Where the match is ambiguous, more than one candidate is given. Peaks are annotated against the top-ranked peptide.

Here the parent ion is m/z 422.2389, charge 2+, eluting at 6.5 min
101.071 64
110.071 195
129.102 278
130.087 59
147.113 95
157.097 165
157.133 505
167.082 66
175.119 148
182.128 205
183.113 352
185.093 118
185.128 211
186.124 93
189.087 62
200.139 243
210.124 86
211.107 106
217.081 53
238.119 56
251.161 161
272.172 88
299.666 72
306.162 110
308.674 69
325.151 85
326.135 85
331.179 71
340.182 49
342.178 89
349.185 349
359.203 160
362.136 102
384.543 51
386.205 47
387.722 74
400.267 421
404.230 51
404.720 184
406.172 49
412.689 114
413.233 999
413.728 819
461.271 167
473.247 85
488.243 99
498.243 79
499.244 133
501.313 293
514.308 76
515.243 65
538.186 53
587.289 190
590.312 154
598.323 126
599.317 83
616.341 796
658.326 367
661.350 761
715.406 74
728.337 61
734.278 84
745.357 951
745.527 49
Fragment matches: a1 = 101.071 | y1-18 = 129.102 | y1-17 = 130.087 | y1 = 147.113 | internal DT-28 = 189.087 | a2 = 200.139 | b2-18 = 210.124 | b2-17 = 211.107 | internal DT = 217.081 | y4^2 = 251.161 | y5-18^2 = 299.666 | y5^2 = 308.674 | b3-18 = 325.151 | b3-17 = 326.135 | b6-18^2 = 340.182 | b6^2 = 349.185 | y3 = 400.267 | p-18^2 = 413.233 | p-17^2 = 413.728 | y4 = 501.313 | y5-17 = 599.317 | y5 = 616.341 | y6 = 715.406
Candidates:
  QVDTPRK | high, 95%
Chemical formula: C35H62N12O12; Monoisotopic mass: 842.4610 Da; Error: +2.6 ppm; Intensity explained: 44%; Bond coverage: 5 of 6; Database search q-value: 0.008; From protein: Large ribosomal subunit protein uL13 (rplM, B2URH4); Taxon: Akkermansia muciniphila; Precursor neutral mass: 842.463 Da; Order not fixed by the main ion series: P5-R6

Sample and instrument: Source organism: Akkermansia muciniphila ATCC BAA-835. Sample conditions: strain: MucT (ATCC BAA-835); material: cells; medium: basal medium; treatment: vehicle control; time: 21 h. Protein cleavage by trypsin. The measurements used Orbitrap Exploris 480 as the mass spectrometer and HCD for fragmentation.